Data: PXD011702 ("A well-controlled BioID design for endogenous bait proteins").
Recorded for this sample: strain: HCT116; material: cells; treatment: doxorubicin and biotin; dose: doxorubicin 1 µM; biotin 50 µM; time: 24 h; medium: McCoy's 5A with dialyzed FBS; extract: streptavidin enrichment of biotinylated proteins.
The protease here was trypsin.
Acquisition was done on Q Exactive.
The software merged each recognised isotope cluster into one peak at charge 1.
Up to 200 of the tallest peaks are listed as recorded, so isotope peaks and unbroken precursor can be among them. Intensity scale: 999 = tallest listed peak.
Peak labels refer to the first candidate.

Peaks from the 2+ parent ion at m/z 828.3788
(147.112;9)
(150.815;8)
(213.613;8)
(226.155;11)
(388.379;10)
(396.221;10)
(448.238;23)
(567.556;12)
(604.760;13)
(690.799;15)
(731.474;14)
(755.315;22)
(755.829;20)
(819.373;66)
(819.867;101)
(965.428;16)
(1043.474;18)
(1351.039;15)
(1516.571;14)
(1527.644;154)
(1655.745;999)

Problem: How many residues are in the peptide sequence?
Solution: Residue count: 15.

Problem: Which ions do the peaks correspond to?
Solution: 147.112 (y1), 448.238 (y4), 1043.474 (y10), 1527.644 (y14), 226.155 (b2), 965.428 (b9), 604.760 (b11 2+), 690.799 (b13 2+), 755.315 (b14 2+), 755.829 (y14-NH3 2+), 819.373 (p-H2O 2+), 819.867 (p-NH3 2+), 1655.745 (p)

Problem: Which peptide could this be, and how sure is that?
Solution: KPEEEGSAHQDTAEK (0.99)

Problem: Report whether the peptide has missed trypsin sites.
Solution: It has none.

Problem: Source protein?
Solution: Targeting protein for Xklp2 (TPX2, Q9ULW0), residues 168 to 182.